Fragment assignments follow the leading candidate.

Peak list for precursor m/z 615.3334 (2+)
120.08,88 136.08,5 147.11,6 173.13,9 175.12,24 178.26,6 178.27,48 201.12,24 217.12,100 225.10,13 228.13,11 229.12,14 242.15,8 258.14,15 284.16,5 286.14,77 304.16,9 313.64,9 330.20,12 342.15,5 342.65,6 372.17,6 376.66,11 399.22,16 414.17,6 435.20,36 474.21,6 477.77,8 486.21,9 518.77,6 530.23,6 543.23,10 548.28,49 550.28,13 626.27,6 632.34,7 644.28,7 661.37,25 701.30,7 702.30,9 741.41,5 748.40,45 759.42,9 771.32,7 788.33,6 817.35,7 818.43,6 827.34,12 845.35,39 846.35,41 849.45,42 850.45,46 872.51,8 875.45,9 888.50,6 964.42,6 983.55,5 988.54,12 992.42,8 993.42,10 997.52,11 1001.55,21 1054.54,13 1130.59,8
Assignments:
- y1, 147.11
- y6, 759.42
- y7, 872.51
- y8, 1001.55
- y9, 1130.59
- b2, 229.12
- y2-H2O, 258.14
- y6-H2O, 741.41
- a2, 201.12
Ranked matches:
- VEELQELLEK 90%
Theoretical neutral mass: 1228.6551 Da | Precursor mass error: -2.3 ppm | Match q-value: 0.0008 | Protein match: PTPRF interacting protein alpha 4 (PPFIA4, A0A8I5R0D3)

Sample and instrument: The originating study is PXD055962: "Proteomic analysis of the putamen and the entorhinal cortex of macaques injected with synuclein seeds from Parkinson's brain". Sample details: organism: Papio (baboon). The protein sample was treated with trypsin for digestion. Instrument: Orbitrap Fusion Lumos, HCD.